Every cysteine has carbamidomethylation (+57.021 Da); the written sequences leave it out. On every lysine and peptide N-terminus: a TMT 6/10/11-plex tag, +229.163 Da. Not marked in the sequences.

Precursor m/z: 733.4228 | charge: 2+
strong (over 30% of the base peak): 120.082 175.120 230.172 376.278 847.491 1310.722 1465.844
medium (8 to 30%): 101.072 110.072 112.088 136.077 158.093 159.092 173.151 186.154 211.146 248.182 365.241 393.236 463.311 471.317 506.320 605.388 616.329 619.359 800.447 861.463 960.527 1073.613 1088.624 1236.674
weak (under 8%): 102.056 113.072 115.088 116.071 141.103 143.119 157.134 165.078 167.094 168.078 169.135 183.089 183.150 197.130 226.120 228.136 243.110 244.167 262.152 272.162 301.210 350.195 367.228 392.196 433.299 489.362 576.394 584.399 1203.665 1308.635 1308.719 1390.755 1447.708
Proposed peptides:
1) YLVQNPLFSR (0.99)
Precursor mass error: +1.3 ppm | Cleavages seen: 6 of 9 | Protein: Universal stress protein (H16_B2102, Q0JZE0) | Residues: 20-29 | Taxon: Cupriavidus necator | Measured neutral mass: 1464.831 Da
Explained peaks:
- 175.120: y1 +R
- 262.152: y2 +S
- 619.359: y5 +PLF
- 861.463: y7 +QN
- 960.527: y8 +V
- 1073.613: y9 +L
- 393.236: b1 +Y
- 506.320: b2 +L
- 605.388: b3 +V
- 847.491: b5 +QN
- 158.093: y1-NH3
- 392.196: y3-NH3
- 365.241: a1
- 1465.844: prec
- 101.072: imm Q
- 112.088: imm R-NH3
- 120.082: imm F
- 136.077: imm Y
- 230.172: intact tag

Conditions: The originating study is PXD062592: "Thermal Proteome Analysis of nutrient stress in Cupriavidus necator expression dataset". The biological source of the sample is Cupriavidus necator H16. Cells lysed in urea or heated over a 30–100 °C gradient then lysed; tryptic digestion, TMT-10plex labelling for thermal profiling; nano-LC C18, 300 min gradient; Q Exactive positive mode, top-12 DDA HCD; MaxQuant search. Recorded for this sample: strain: H16; material: cells. Digestion: trypsin. Mass spectrometer used: Q Exactive. Fragments with a clear isotope pattern were recalculated as singly charged ions.